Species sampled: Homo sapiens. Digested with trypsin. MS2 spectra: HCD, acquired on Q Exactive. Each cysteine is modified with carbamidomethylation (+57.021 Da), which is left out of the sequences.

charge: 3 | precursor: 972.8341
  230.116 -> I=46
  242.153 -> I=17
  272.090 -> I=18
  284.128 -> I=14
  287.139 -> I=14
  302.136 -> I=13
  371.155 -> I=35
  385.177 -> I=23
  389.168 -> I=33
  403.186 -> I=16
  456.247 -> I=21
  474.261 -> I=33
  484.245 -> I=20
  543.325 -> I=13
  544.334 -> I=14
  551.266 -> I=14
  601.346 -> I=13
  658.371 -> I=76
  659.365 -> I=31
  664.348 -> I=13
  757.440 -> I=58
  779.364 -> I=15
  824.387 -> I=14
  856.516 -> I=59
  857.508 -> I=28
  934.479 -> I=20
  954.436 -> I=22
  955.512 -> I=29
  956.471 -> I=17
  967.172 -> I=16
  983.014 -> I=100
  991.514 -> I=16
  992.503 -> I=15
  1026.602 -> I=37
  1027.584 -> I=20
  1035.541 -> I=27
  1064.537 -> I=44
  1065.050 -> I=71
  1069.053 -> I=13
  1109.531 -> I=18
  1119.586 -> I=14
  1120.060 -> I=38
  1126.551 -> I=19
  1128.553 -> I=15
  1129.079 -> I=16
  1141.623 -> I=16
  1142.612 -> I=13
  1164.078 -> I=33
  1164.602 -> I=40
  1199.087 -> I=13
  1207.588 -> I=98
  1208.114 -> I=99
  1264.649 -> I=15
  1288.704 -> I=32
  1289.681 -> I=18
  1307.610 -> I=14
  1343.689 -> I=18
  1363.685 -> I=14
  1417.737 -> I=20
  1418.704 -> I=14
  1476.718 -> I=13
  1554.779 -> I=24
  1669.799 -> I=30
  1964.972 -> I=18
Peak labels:
| m/z | ion |
|---|---|
| 242.153 | int. AGL |
| 284.128 | b3-18 |
| 302.136 | b3 |
| 371.155 | b4-18 |
| 389.168 | b4 |
| 403.186 | int. SDSI |
| 484.245 | b5-18 |
| 601.346 | y7 |
| 658.371 | y8 |
| 757.440 | y9 |
| 856.516 | y10 |
| 934.479 | y19(2+) |
| 983.014 | y20(2+) |
| 1026.602 | y12 |
| 1064.537 | y21(2+) |
| 1120.060 | y22-18(2+) |
| 1129.079 | y22(2+) |
| 1141.623 | y13 |
| 1164.602 | y23(2+) |
| 1199.087 | y24-18(2+) |
| 1208.114 | y24(2+) |
| 1264.649 | y25(2+) |
| 1288.704 | y14 |
| 1417.737 | y15 |
| 1554.779 | y16 |
| 1669.799 | y17 |
Rank 1: VSDSISAQ(+0.98)YPVVDHEFDAVVVGAGGAGLR, probability 95%
Calculated monoisotopic mass: 2915.4301 Da
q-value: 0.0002
Protein: Succinate dehydrogenase [ubiquinone] flavoprotein subunit, mitochondrial (SDHA, P31040)
Neutral mass: 2915.480 Da
Residues whose order the peaks leave open: V1-D3, A18-V19, A23-R29